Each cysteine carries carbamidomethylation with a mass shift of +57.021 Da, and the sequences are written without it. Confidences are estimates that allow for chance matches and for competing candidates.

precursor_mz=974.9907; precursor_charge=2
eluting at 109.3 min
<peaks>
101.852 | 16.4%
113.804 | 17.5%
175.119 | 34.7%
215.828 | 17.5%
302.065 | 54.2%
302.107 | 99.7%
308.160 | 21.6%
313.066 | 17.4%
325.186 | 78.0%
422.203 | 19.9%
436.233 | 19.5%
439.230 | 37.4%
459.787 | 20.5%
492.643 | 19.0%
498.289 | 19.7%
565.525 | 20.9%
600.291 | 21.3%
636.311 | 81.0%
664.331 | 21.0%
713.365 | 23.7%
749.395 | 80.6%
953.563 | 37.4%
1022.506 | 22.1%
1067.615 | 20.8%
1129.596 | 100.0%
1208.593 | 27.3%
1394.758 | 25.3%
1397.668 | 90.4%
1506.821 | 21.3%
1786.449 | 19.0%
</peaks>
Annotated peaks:
175.119 y(1) +R
713.365 y(5)
1397.668 y(12)
325.186 b(3) +NPL
439.230 b(4) +N
308.160 b(3)-NH3
422.203 b(4)-NH3
Top hit: NPLNLGGINLDDYFVER [probable, 90%]
Modified residues: none
Molecular formula: C87H133N23O28
Monoisotopic mass: 1947.9690 Da
Cleavages seen: 5 of 16
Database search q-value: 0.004
Observed mass: 1947.967 Da
Residues whose order the peaks leave open: N1-L3, G6-D12, Y13-E16

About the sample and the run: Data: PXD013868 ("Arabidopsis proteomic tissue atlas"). The sample material stems from Arabidopsis thaliana. Recorded for this sample: strain: Columbia-0; genotype: wild type. Protease used: trypsin. The instrument in this experiment was Q Exactive HF; ions were fragmented by HCD.